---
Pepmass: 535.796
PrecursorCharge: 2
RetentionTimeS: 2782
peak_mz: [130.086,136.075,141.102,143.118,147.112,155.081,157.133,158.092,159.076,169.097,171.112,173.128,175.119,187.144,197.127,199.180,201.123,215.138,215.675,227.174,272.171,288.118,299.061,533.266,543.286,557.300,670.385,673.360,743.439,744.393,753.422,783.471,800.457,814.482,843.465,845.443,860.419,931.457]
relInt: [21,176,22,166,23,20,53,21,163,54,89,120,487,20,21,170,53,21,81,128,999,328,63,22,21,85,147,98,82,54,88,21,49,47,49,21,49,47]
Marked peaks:
- y1 +R, 175.12
- y2 +P, 272.17
- y5 +AVD, 557.30
- y6 +I, 670.39
- y7 +I, 783.47
- b2 +TG, 159.08
- b3 +E, 288.12
- y1-NH3, 158.09
- int AV-CO, 143.12
- int AV, 171.11
- int II-CO, 199.18
- int II, 227.17
Ranked matches:
  TGEIIAVDPR (near certain, 99%)
Formula: C46H79N13O16 | Intensity explained: 67% | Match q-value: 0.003

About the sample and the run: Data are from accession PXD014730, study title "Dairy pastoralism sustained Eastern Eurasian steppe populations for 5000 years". Sample details: organism: Homo sapiens (ancient); material: dental calculus; extract: demineralized, SP3 protein extraction. Proteins were proteolysed with trypsin. Data acquired on Q Exactive.